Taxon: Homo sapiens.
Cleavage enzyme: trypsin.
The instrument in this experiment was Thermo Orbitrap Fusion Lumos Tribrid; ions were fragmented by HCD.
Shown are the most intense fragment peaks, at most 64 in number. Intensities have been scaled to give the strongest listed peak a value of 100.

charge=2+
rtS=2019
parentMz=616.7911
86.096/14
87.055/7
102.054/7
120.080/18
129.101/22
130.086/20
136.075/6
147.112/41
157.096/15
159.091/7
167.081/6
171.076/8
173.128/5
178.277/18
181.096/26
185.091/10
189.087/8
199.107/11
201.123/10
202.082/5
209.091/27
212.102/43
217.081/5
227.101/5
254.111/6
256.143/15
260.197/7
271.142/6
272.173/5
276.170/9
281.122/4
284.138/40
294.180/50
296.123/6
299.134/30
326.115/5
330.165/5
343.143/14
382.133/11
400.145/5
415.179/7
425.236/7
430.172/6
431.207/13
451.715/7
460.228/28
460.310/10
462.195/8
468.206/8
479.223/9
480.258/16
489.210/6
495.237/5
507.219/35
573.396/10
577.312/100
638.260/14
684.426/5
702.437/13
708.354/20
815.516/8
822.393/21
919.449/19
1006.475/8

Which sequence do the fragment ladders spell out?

With a charge of 2+, the precursor at m/z 616.7911 amounts to 1231.568 Da as a neutral molecule.

The y series goes from the C-terminus, and its starting value is water plus a proton (19.018):
y1 147.112: +128.094 = K
y2 294.180: +147.068 = F
y3 480.258: +186.078 = W
y4 577.312: +97.054 = P
y5 708.354: +131.042 = M
y6 822.393: +114.039 = N
y7 919.449: +97.056 = P
y8 1006.475: +87.026 = S
Gap from the last y ion to MH+: 226.10 = maybe E + P; order not shown

What the steps support is [226.10]SPNMPWFK; they leave the rest open.

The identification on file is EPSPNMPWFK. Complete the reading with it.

EP accounts for the 226.10 gap (calc. 226.095).
Peptide mass: 1231.570 Da (calculated).

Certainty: 99%
Ions assigned: {"577.312": "y4", "294.180": "y2", "212.102": "internal PN", "147.112": "y1", "284.138": "internal PW", "507.219": "b5-H2O", "299.134": "internal SPN", "460.228": "y7 2+", "209.091": "b2-H2O", "129.101": "y1-H2O", "822.393": "y6", "708.354": "y5", "130.086": "y1-NH3", "919.449": "y7", "120.080": "F immonium", "480.258": "y3", "256.143": "internal PW-CO", "157.096": "internal PS-CO", "343.143": "internal PNM", "638.260": "b6-H2O", "431.207": "internal PWF", "199.107": "a2", "185.091": "internal PS", "276.170": "y2-H2O", "1006.475": "y8", "415.179": "internal MPW", "159.091": "W immonium", "87.055": "N immonium", "102.054": "a1", "451.715": "y7-NH3 2+", "430.172": "internal SPNM", "296.123": "b3-H2O", "167.081": "internal PS-H2O", "227.101": "b2", "281.122": "internal SPN-H2O"}